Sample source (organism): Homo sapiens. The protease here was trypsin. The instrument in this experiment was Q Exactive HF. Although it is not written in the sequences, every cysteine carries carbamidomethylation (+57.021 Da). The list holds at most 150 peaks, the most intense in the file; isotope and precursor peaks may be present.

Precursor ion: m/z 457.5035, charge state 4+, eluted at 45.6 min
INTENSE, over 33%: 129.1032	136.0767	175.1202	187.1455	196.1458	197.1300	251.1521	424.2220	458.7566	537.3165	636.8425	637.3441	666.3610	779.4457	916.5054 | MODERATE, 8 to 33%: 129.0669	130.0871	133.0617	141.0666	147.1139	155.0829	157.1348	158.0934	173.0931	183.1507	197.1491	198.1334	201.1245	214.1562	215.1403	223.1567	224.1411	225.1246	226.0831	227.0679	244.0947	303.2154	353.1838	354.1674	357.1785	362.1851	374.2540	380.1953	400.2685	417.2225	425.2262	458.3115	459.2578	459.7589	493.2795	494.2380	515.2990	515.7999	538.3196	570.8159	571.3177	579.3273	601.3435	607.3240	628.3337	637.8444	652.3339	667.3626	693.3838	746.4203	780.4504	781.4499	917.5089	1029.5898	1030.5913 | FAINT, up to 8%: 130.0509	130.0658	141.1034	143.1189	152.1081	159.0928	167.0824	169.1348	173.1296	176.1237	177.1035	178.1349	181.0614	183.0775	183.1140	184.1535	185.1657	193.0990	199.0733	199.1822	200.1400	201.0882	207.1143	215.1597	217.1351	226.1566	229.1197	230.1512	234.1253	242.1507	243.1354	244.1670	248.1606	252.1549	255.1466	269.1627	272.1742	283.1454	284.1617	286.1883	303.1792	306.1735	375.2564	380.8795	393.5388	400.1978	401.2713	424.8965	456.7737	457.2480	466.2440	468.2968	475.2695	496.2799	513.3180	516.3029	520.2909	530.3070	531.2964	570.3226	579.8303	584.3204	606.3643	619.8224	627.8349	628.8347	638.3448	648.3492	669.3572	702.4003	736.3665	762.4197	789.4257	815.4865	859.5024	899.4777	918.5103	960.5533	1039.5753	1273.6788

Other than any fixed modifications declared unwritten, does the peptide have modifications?
Nope.

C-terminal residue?
R, arginine.

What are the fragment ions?
136.08 is imm(Y); 158.09 is y_1-NH3; 173.09 is int(EA-CO); 175.12 is y_1; 176.12 is y_1 iso1; 183.08 is int(EA-H2O); 200.14 is int(AK); 201.09 is int(EA); 201.12 is int(ID-CO); 214.16 is a_2; 215.14 is int(LE-CO); 215.16 is a_2 iso1; 223.16 is int(LH-CO); 224.14 is b_2-H2O; 225.12 is b_2-NH3; 229.12 is int(ID); 242.15 is b_2; 243.14 is int(LE); 244.09 is int(DQ); 251.15 is int(LH); 252.15 is int(LH) iso1; 269.16 is y_4²⁺; 286.19 is y_2-NH3; 303.22 is y_2; 306.17 is y_7³⁺; 353.18 is b_3-H2O; 354.17 is b_3-NH3; 357.18 is int(IDQ); 362.19 is int(HLE-H2O); 374.25 is y_3; 375.26 is y_3 iso1; 380.20 is int(HLE); 424.22 is b_4-H2O; 424.90 is y_10³⁺; 425.23 is b_4-H2O iso1; 493.28 is int(LHLE); 494.24 is int(DQLH); 515.30 is y_8²⁺; 515.80 is y_8²⁺ iso1; 516.30 is y_8²⁺ iso2; 520.29 is y_4-NH3; 537.32 is y_4; 538.32 is y_4 iso1; 570.32 is y_9-H2O²⁺; 570.82 is y_9-NH3²⁺; 571.32 is y_9-NH3²⁺ iso1; 579.33 is y_9²⁺; 579.83 is y_9²⁺ iso1; 627.83 is y_10-H2O²⁺; 628.33 is y_10-NH3²⁺; 628.83 is y_10-NH3²⁺ iso1; 636.84 is y_10²⁺; 637.34 is y_10²⁺ iso1; 637.84 is y_10²⁺ iso2; 638.34 is y_10²⁺ iso3; 648.35 is y_5-H2O; 652.33 is b_6-H2O; 666.36 is y_5; 667.36 is y_5 iso1; 693.38 is y_11²⁺; 762.42 is y_6-NH3; 779.45 is y_6; 780.45 is y_6 iso1; 781.45 is y_6 iso2; 899.48 is y_7-NH3; 916.51 is y_7; 917.51 is y_7 iso1; 918.51 is y_7 iso2; 1029.59 is y_8; 1030.59 is y_8 iso1

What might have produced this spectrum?
QLEAIDQLHLEYAKR
Confidence in the match: firm, 99%
Lower-ranked matches: nothing close

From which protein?
Alpha-actinin-4 (ACTN4, O43707), residues 522 to 536.

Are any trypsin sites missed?
Yes, 1: after K14.

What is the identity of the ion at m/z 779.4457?
The peak at m/z 779.4457 is y_6: the last 6 residues (LEYAKR), charge 1+.